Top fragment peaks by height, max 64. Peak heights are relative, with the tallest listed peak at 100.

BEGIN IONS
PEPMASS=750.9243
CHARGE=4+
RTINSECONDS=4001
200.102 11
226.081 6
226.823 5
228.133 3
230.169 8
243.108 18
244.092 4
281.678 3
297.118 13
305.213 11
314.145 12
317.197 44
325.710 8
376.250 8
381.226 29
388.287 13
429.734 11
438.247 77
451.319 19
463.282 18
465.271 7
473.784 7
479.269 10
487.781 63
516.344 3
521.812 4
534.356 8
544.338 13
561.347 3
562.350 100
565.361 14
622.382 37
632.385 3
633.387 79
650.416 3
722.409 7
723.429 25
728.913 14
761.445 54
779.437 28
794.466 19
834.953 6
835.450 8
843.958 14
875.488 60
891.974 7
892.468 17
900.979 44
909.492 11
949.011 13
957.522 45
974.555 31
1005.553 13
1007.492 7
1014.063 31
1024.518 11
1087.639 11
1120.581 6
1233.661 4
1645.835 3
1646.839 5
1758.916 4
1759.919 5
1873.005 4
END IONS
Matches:
1. [+304.2071]-ASVAQNVILNETK[+304.2071]DDATGNK[+304.2071] 0.99
Mods: a TMTpro tag on the N-terminus, a TMTpro tag on K13 and a TMTpro tag on K20
Calculated mass: 2999.6709 Da
Intensity explained: 70%
Backbone bonds with an ion: 19 of 19
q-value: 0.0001
Species: Bdellovibrio bacteriovorus
Neutral mass: 2999.668 Da
Order taken from the database: none
Assigned peaks: 200.102 -> int(AQ), 226.081 -> int(NE-H2O), 228.133 -> int(LN), 243.108 -> int(QN), 244.092 -> int(NE), 305.213 -> tag ion, 314.145 -> int(AQN), 376.250 -> b_1, 451.319 -> y_1, 463.282 -> b_2, 534.356 -> a_3, 544.338 -> b_3-H2O, 562.350 -> b_3, 565.361 -> y_2, 622.382 -> y_3, 633.387 -> b_4, 723.429 -> y_4, 728.913 -> y_8++, 761.445 -> b_5, 779.437 -> y_9++, 794.466 -> y_5, 834.953 -> y_10-H2O++, 835.450 -> y_10-NH3++, 843.958 -> y_10++, 875.488 -> b_6, 891.974 -> y_11-H2O++, 892.468 -> y_6-NH3, 900.979 -> y_11++, 909.492 -> y_6, 949.011 -> y_12-NH3++, 957.522 -> y_12++, 974.555 -> b_7, 1005.553 -> y_13-NH3++, 1007.492 -> y_7-NH3, 1014.063 -> y_13++, 1024.518 -> y_7, 1087.639 -> b_8

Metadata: Sample organism: Bdellovibrio bacteriovorus HD100. Peptides were generated by digestion with trypsin. MS instrument: Orbitrap Fusion Lumos.